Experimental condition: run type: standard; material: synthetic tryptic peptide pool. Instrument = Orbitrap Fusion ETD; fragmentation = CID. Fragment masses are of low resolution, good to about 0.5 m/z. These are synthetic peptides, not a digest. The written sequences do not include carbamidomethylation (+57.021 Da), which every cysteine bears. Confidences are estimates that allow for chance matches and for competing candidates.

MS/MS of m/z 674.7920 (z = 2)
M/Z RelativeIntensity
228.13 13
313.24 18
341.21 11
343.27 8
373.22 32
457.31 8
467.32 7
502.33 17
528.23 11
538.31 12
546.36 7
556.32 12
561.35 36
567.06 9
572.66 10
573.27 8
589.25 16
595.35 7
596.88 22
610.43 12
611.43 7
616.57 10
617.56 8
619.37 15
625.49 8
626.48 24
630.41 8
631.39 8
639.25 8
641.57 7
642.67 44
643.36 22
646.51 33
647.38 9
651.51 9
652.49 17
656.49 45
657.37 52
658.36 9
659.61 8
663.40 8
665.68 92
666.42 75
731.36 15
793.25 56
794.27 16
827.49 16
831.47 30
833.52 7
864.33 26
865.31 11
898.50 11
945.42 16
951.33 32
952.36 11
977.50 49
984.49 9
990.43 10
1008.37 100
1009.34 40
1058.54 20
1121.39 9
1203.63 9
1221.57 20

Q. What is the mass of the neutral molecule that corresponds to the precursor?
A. Evaluating 2 × (m/z − 1.00728) gives 1347.569 Da.

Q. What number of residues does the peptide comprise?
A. It has 13 residues.

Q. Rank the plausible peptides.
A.
  VGAIGSAGM(ox)SHCW, high

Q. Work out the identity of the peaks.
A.
y9+	1008.37
p-H2O++	665.68
y6+	793.25
y9+ isotope	1009.34
y10++	561.35
y8+	951.33
y7+	864.33
y11++	596.88
a4+	313.24
y3+	502.33
y4+	589.25
y6+ isotope	794.27
b3+	228.13
b7-H2O+	538.31
b7+	556.32
b4+	341.21
y8+ isotope	952.36
y7+ isotope	865.31
y10+	1121.39
b11+	984.49
y12++	625.49
a6+	457.31
b6-H2O+	467.32
b8-H2O+	595.35

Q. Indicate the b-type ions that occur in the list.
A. b3, b4, b7 and b11.

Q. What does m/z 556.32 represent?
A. m/z 556.32: b7+, the first 7 residues (VGAIGSA), charge 1+.